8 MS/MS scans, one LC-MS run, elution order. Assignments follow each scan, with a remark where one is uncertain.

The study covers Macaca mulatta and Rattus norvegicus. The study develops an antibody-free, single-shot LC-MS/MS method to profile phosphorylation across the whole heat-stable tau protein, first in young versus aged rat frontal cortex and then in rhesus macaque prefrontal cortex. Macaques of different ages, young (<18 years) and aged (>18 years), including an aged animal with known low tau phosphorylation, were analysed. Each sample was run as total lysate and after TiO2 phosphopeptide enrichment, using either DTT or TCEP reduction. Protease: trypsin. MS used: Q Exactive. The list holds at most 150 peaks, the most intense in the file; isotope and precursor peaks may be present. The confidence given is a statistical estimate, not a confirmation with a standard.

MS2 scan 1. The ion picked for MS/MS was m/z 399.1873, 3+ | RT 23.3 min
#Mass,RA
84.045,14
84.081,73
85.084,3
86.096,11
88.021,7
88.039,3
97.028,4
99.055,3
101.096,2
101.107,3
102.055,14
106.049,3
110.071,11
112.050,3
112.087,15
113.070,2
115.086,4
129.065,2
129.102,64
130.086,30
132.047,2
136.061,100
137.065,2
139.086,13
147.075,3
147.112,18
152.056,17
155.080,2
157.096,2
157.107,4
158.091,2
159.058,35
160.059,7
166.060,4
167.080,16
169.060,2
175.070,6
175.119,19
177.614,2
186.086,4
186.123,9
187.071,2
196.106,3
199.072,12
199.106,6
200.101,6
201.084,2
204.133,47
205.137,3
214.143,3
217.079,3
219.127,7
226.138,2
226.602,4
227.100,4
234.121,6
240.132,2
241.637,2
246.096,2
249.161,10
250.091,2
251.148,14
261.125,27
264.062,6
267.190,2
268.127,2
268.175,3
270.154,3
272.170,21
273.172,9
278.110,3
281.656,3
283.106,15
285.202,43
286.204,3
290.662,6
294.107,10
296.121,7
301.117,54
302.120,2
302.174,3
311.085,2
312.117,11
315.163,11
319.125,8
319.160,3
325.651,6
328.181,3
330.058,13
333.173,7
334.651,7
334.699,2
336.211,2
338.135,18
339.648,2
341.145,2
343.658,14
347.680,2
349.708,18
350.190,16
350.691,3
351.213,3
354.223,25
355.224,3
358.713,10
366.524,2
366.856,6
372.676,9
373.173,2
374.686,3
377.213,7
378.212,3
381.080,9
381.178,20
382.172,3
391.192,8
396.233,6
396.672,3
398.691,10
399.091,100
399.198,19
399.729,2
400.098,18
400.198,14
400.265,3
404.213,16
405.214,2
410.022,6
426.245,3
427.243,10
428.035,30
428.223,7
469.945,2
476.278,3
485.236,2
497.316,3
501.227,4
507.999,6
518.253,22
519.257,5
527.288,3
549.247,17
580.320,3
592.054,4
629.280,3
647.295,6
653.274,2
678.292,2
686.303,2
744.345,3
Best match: RKS[+79.9663]PENAEGK 99%
Annotated peaks: 84.081 imm(K-NH3), 129.102 y1-H2O, 204.133 y2, 285.202 b2, 130.086 y1-NH3, 354.223 b3-H3PO4, 518.253 y5, 147.112 y1, 549.247 b4, 404.213 y4, 112.087 imm(R-NH3), 84.045 imm(E-H2O), 102.055 imm(E), 315.163 y3-H2O, 186.123 y2-H2O, 372.676 y7^2, 333.173 y3, 290.662 b5-H3PO4^2, 647.295 y6, 519.257 y5 isotope, 226.602 b3^2, 501.227 y5-NH3, 629.280 y6-H2O, 268.175 b2-NH3, 580.320 b5-H3PO4, 101.107 imm(K), 744.345 y7, 205.137 y2 isotope, 85.084 imm(K-NH3) isotope, 286.204 b2 isotope, 355.224 b3-H3PO4 isotope, 396.672 b6^2, 226.138 b4-H3PO4^2, 339.648 b5^2, 678.292 b5, 405.214 y4 isotope, 366.524 precursor-H3PO4^3, 341.145 internal-PEN, 267.190 b2-H2O, 177.614 b3-H3PO4^2, 347.680 b6-H3PO4^2

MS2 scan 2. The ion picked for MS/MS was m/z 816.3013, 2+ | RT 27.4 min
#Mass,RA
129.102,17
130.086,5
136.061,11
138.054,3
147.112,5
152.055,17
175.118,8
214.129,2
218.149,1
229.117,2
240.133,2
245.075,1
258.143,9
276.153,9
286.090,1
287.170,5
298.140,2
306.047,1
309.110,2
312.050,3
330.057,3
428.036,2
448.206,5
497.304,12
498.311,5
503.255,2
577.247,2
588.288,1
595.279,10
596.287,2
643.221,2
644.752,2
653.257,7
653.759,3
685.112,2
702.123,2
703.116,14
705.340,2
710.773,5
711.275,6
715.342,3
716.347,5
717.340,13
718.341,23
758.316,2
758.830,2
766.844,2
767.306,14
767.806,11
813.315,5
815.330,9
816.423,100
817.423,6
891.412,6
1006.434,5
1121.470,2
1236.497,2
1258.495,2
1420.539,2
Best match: IDS[+79.9663]DDDGEKEGDEK 99%
Annotated peaks: 129.102 y1-H2O, 767.306 precursor-H3PO4^2, 767.806 precursor-H3PO4^2 isotope, 258.143 y2-H2O, 276.153 y2, 653.257 y12-H3PO4^2, 891.412 y8, 711.275 y13-H3PO4^2 isotope, 710.773 y13-H3PO4^2, 147.112 y1, 448.206 y4, 1006.434 y9, 130.086 y1-NH3, 653.759 y12-H3PO4^2 isotope, 1420.539 y13-H3PO4, 1121.470 y10, 1258.495 b12-H3PO4, 298.140 b3-H3PO4, 577.247 y5, 229.117 b2, 643.221 b6-H3PO4, 705.340 y6, 1236.497 y11

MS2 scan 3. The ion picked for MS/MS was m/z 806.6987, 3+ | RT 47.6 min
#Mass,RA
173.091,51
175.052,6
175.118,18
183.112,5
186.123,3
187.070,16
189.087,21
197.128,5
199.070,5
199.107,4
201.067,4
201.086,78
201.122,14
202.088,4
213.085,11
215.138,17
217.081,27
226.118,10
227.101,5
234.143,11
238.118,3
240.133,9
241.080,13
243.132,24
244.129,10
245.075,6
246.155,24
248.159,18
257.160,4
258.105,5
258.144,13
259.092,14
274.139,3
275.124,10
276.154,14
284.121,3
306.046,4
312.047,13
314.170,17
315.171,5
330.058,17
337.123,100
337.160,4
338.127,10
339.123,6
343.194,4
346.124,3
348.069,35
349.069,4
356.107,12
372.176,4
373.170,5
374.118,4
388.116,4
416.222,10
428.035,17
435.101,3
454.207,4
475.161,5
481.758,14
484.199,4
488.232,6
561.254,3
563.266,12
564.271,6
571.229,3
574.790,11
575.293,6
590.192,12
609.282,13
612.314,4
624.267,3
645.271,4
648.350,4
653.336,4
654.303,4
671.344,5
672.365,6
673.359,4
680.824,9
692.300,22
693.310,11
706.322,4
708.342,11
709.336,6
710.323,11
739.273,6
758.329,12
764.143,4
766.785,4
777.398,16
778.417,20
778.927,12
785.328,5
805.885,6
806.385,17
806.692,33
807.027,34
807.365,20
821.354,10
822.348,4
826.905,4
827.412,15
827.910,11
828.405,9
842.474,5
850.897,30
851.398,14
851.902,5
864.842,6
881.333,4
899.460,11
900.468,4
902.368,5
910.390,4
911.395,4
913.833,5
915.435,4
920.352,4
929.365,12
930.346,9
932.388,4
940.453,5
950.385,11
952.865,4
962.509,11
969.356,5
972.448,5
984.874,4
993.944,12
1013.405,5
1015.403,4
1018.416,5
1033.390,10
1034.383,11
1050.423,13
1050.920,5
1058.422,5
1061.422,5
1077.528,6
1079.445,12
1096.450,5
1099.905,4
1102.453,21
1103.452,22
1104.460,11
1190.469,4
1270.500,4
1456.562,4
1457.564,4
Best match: SEEEDKPDAGPDADGKESTAIEK 99%
Annotated peaks: 807.027 precursor^3 isotope, 806.692 precursor^3, 850.897 y17^2, 217.081 b2, 189.087 a2, 807.365 precursor^3 2nd isotope, 777.398 y7, 276.154 y2, 851.398 y17^2 isotope, 481.758 y9^2, 258.144 y2-H2O, 590.192 b5, 962.509 y9, 574.790 y11^2, 821.354 b16^2, 680.824 y13^2, 1077.528 y10, 575.293 y11^2 isotope, 709.336 y14^2, 199.070 b2-H2O, 851.902 y17^2 2nd isotope, 1058.422 b10, 475.161 b4, 972.448 y19^2, 1270.500 b12, 1457.564 b14 isotope, 1456.562 b14, 648.350 y6, 346.124 b3

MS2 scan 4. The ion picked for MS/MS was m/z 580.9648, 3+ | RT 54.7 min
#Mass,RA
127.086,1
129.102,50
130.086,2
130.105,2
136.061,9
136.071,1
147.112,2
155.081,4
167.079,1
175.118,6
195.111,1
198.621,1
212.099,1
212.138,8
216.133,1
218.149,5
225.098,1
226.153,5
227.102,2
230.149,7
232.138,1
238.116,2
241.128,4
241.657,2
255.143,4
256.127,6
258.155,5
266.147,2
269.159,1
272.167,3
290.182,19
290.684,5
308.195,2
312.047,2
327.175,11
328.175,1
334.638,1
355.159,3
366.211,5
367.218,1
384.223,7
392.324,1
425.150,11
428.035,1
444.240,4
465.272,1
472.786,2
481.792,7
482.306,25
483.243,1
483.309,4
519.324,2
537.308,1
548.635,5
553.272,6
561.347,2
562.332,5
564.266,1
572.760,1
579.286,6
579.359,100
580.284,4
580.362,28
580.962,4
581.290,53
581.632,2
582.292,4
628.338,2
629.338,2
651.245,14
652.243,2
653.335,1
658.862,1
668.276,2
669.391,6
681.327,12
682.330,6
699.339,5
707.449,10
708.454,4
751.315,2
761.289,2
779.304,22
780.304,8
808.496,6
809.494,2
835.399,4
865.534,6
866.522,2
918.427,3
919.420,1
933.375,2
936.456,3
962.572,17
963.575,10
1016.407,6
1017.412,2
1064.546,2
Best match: TRS[+79.9663]PEQPGTKPPLPR 99%
Annotated peaks: 579.359 y5, 580.362 y5 isotope, 482.306 y4, 779.304 b6, 290.182 y5^2, 962.572 y9, 651.245 b5, 681.327 b6-H3PO4, 327.175 b3-H3PO4, 425.150 b3, 963.575 y9 isotope, 707.449 y6, 212.138 internal-TK-H2O, 780.304 b6 isotope, 481.792 y9^2, 230.149 internal-TK, 384.223 internal-PGTK, 256.127 internal-PGT, 553.272 b5-H3PO4, 808.496 y7, 1016.407 b9-H2O, 682.330 b6-H3PO4 isotope, 175.118 y1, 226.153 internal-KP, 258.155 b2, 562.332 y5-NH3, 290.684 y5^2 isotope, 241.128 b2-NH3, 580.962 precursor^3, 255.143 y2-NH3, 155.081 internal-PG, 483.309 y4 isotope, 835.399 b8-H3PO4, 708.454 y6 isotope, 936.456 b9-H3PO4, 355.159 internal-PEQ, 272.167 y2, 761.289 b6-H2O, 652.243 b5 isotope, 933.375 b8, 1017.412 b9-H2O isotope, 472.786 y9-H2O^2, 238.116 internal-PGT-H2O, 227.102 internal-PE, 809.494 y7 isotope, 241.657 y4^2, 1064.546 b10-H3PO4, 308.195 internal-PPL, 572.760 b10-H2O^2, 465.272 y4-NH3, 537.308 y10-NH3^2, 658.862 y12^2, 328.175 b3-H3PO4 isotope, 195.111 internal-PP, 127.086 internal-PG-CO

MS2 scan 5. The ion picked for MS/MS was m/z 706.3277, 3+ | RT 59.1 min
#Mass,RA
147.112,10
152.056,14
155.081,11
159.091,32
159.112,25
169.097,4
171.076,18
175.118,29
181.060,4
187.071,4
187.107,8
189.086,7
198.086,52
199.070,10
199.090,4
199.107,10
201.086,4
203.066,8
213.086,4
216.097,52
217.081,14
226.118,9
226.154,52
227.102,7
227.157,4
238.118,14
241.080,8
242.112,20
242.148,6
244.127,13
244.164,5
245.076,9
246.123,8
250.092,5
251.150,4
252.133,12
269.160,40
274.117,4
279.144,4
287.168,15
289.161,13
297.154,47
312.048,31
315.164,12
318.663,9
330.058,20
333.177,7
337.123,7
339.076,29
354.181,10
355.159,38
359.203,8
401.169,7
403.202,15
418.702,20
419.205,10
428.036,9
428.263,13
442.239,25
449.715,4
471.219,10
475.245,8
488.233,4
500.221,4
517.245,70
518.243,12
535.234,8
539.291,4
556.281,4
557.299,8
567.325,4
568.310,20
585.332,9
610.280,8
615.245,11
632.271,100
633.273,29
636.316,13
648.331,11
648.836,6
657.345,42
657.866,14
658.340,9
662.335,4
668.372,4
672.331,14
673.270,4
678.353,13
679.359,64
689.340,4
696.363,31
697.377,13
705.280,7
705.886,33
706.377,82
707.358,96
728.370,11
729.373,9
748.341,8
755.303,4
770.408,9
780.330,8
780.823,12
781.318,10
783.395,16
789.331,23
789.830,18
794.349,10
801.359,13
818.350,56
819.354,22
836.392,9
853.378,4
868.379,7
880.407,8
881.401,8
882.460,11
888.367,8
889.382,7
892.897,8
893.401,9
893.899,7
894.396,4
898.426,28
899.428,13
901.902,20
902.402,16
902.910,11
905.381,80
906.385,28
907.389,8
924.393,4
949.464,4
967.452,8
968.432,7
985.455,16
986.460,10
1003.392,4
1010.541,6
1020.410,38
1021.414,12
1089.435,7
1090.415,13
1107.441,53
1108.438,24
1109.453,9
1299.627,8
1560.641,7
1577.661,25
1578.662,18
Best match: GASVPKPTGSQSDSWDNNNR 99%
Annotated peaks: 632.271 y5, 905.381 y7, 517.245 y4, 818.350 y6, 1107.441 y9, 226.154 internal-PK, 216.097 b3, 198.086 b3-H2O, 297.154 b4-H2O, 1020.410 y8, 159.091 imm(W), 175.118 y1, 633.273 y5 isotope, 906.385 y7 isotope, 159.112 internal-SV-CO, 1577.661 y14, 1108.438 y9 isotope, 789.331 y14^2, 819.354 y6 isotope, 568.310 internal-PKPTGS, 901.902 y16^2, 1578.662 y14 isotope, 789.830 y14^2 isotope, 902.402 y16^2 isotope, 287.168 a4, 403.202 y3, 289.161 y2, 1090.415 y9-NH3, 1021.414 y8 isotope, 315.164 b4, 615.245 y5-NH3, 902.910 y16^2 2nd isotope, 882.460 b10, 471.219 internal-PTGSQ, 199.107 internal-PT, 893.401 y16-H2O^2 isotope, 203.066 internal-SD, 246.123 internal-SW-CO, 892.897 y16-H2O^2, 907.389 y7 2nd isotope, 187.107 internal-SV, 780.330 y14-H2O^2, 1089.435 y9-H2O, 893.899 y16-H2O^2 2nd isotope, 401.169 y6-NH3^2, 169.097 internal-SV-H2O, 500.221 y4-NH3, 227.157 internal-PK isotope, 894.396 y16-H2O^2 3rd isotope, 274.117 internal-SW, 853.378 y15^2, 199.090 b3-H2O isotope

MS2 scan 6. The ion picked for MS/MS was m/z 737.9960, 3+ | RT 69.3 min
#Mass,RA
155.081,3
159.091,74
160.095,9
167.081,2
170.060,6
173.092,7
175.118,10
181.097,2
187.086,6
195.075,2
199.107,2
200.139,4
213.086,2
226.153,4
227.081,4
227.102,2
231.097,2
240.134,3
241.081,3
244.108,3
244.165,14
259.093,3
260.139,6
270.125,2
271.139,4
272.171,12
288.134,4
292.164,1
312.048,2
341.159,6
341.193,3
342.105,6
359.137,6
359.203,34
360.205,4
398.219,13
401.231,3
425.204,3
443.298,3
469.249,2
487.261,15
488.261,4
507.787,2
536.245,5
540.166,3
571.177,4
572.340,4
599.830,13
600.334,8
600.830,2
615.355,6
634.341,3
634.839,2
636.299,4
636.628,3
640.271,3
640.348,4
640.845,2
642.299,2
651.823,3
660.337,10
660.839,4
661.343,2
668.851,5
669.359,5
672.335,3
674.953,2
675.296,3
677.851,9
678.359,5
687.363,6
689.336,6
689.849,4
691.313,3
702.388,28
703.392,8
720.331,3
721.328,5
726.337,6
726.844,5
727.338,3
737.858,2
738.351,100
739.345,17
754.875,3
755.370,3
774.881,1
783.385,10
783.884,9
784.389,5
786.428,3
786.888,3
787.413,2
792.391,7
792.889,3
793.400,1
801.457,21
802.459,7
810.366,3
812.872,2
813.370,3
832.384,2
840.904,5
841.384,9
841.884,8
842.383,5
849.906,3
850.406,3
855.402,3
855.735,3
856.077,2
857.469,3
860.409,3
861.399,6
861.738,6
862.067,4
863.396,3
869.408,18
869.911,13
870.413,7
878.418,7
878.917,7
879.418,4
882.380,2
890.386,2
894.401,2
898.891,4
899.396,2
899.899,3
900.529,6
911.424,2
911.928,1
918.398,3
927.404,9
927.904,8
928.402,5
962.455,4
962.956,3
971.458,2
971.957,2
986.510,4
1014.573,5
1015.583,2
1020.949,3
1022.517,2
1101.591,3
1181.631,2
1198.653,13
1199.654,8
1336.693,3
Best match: ATWGDGGDSS[+79.9663]PSNVVSKQPSR 95%
Annotated peaks: 159.091 imm(W), 359.203 y3, 702.388 y6, 801.457 y7, 487.261 y4, 599.830 y11^2, 1198.653 y11, 175.118 y1, 841.384 y16^2, 160.095 imm(W) isotope, 677.851 y13-H3PO4^2, 600.334 y11^2 isotope, 1199.654 y11 isotope, 841.884 y16^2 isotope, 703.392 y6 isotope, 878.418 y18-H3PO4^2, 802.459 y7 isotope, 878.917 y18-H3PO4^2 isotope, 792.391 y16-H3PO4^2, 173.092 b2, 615.355 y5, 900.529 y8, 341.159 b3-H2O, 260.139 internal-TW-CO, 359.137 internal-WGD, 842.383 y16^2 2nd isotope, 1014.573 y9, 879.418 y18-H3PO4^2 2nd isotope, 360.205 y3 isotope, 898.891 y17^2, 288.134 internal-TW, 488.261 y4 isotope, 401.231 y7^2, 850.406 y17-H3PO4^2 isotope, 244.108 internal-WG, 849.906 y17-H3PO4^2, 813.370 y15^2 isotope, 341.193 y3-H2O, 155.081 b2-H2O, 1101.591 y10, 634.341 y12-H3PO4^2, 899.899 y17^2 2nd isotope, 792.889 y16-H3PO4^2 isotope, 899.396 y17^2 isotope, 469.249 y4-H2O, 971.957 y19-H3PO4^2 isotope, 507.787 y9^2, 971.458 y19-H3PO4^2, 634.839 y12-H3PO4^2 isotope, 890.386 y17-NH3^2, 1181.631 y11-NH3, 812.872 y15^2, 270.125 internal-TW-H2O, 1015.583 y9 isotope

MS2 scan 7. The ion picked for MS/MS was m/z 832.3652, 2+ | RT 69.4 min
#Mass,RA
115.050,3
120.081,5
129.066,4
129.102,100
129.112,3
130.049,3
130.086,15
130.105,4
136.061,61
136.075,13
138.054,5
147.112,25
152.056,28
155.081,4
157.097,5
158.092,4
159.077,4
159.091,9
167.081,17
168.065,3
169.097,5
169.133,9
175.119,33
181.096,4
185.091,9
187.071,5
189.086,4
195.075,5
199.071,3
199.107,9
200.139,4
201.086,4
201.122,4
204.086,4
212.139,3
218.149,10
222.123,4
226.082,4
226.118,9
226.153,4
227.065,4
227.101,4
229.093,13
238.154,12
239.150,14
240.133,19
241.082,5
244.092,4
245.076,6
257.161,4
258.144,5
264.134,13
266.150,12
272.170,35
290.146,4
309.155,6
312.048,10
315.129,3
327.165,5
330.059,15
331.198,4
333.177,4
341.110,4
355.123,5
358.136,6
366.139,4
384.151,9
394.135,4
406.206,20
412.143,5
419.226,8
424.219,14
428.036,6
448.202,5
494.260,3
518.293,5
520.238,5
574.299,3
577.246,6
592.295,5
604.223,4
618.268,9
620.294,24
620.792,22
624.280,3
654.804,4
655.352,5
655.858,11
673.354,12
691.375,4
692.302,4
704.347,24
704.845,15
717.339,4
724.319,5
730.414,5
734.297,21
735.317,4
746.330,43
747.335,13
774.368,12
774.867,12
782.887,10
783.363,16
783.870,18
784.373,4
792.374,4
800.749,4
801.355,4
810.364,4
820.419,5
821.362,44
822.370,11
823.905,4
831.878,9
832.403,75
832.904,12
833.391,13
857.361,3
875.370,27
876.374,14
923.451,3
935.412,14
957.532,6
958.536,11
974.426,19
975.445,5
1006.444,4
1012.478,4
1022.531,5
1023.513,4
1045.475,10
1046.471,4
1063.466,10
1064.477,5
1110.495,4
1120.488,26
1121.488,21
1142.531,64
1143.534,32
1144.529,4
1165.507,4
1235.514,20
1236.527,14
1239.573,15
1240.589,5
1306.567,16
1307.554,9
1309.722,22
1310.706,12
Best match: GTVS[+79.9663]PPAVEPETEDR 99%
Annotated peaks: 1142.531 y10, 746.330 y6, 175.119 y1, 1143.534 y10 isotope, 875.370 y7, 704.347 y13-H3PO4^2, 620.294 y11^2, 620.792 y11^2 isotope, 240.133 b3-H2O, 704.845 y13-H3PO4^2 isotope, 1239.573 y11, 876.374 y7 isotope, 424.219 b5-H3PO4, 747.335 y6 isotope, 266.150 internal-PPA, 1045.475 y9, 258.144 b3, 520.238 y4, 820.419 b9-H3PO4, 327.165 b4-H3PO4, 691.375 b8-H3PO4, 654.804 y12-H3PO4^2, 159.077 b2, 290.146 y2, 158.092 y1-NH3, 1144.529 y10 2nd isotope, 1046.471 y9 isotope, 857.361 y7-H2O, 129.112 imm(R), 494.260 internal-PPAVE

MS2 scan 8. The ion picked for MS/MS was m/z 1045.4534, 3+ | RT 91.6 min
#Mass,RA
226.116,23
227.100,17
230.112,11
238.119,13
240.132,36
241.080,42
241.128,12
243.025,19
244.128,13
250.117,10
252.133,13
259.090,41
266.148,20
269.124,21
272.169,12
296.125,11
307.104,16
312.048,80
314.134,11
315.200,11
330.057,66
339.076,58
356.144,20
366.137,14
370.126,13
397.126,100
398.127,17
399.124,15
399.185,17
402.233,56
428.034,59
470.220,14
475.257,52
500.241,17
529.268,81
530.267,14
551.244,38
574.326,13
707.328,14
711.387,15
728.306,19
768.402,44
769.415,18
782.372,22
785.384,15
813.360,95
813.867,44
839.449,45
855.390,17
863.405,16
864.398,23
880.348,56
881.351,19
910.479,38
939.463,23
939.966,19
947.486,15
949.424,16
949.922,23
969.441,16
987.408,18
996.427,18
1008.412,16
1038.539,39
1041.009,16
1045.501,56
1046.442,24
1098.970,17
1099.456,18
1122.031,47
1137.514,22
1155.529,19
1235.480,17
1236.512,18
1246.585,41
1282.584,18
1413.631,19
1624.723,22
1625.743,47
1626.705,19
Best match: ST[+79.9663]PTAEAEEAGIGDTPNMEDQAAGHVTQAR 45%; or S[+79.9663]TPTAEAEEAGIGDTPNMEDQAAGHVTQAR 20%; or STPT[+79.9663]AEAEEAGIGDTPNMEDQAAGHVTQAR 20%
Annotated peaks, taking the likeliest candidate: 475.257 y4, 839.449 y8, 768.402 y7, 1038.539 y10, 910.479 y9, 949.922 y18^2 isotope, 1624.723 y15, 1413.631 y13, 1282.584 y12, 863.405 y16^2, 949.424 y18^2, 711.387 y6, 707.328 y13^2, 574.326 y5